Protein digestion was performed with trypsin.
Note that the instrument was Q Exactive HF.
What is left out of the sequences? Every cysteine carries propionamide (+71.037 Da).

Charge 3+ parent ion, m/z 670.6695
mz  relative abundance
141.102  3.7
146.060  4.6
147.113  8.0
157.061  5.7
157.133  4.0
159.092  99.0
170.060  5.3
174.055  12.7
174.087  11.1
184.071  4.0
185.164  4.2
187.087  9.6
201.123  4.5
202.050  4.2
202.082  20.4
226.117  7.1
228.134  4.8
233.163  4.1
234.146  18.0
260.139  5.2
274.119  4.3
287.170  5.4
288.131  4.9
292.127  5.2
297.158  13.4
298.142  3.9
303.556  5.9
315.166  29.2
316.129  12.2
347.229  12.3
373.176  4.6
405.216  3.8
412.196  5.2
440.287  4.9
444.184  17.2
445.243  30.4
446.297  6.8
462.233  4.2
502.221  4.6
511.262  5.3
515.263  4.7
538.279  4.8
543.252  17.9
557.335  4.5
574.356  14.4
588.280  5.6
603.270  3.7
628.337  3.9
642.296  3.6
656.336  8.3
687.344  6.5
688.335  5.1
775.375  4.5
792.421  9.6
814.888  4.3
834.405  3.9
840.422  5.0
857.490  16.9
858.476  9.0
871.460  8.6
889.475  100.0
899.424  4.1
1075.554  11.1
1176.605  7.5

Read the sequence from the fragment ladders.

The neutral mass calculated from the precursor m/z 670.6695 and charge 3+ is 2008.987 Da.

The y ions, taken from the C-terminus, build up from water plus a proton (19.018):
y1 147.113: +128.095 = K
y2 234.146: +87.033 = S
y3 347.229: +113.083 = L/I
y4 446.297: +99.068 = V
y5 574.356: +128.059 = Q
y? 792.421: +218.065 = possibly A + M(+15.99), or M + S
y? 889.475: +97.054 = P
y? 1075.554: +186.079 = W
y? 1176.605: +101.051 = T
Taking the last y ion from MH+ leaves 833.39 = residues left unassigned

b ions in order from the N-terminus, measured from a proton (1.007):
b2 202.082: +201.075 = possibly N + S
b3 315.166: +113.084 = L/I
b4 462.233: +147.067 = F
b? 834.405: +372.172 = perhaps W + W

The steps fix [201.075 Da]LF[372.172 Da]TWP[218.065 Da]QVLSK, where a mass stands for residues that they leave open. L stands for leucine or isoleucine, which have the same mass.

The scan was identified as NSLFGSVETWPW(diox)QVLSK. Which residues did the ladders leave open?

- NS: calculated 201.075, observed 201.075
- GSVE: calculated 372.164, observed 372.172
- W(diox): calculated 218.069, observed 218.065
Peptide mass: 2008.989 Da (calculated).

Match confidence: 0.90
Assigned peaks: 147.113: y1 +K; 234.146: y2 +S; 347.229: y3 +L; 446.297: y4 +V; 574.356: y5 +Q; 792.421: y6 +W(diox); 889.475: y7 +P; 445.243: y7++; 1075.554: y8 +W; 538.279: y8++; 1176.605: y9 +T; 202.082: b2 +NS; 315.166: b3 +L; 462.233: b4 +F; 834.405: b8; 557.335: y5-NH3; 871.460: y7-H2O; 184.071: b2-H2O; 297.158: b3-H2O; 298.142: b3-NH3; 502.221: b5-NH3; 588.280: b6-H2O; 687.344: b7-H2O; 688.335: b7-NH3; 174.087: a2; 287.170: a3; 201.123: internal-SL; 228.134: internal-QV; 274.119: internal-FGS-H2O; 292.127: internal-FGS; 316.129: internal-PW(diox); 405.216: internal-SLFG; 444.184: internal-PW(diox)Q; 543.252: internal-PW(diox)QV; 656.336: internal-PW(diox)QVL; 159.092: imm(W)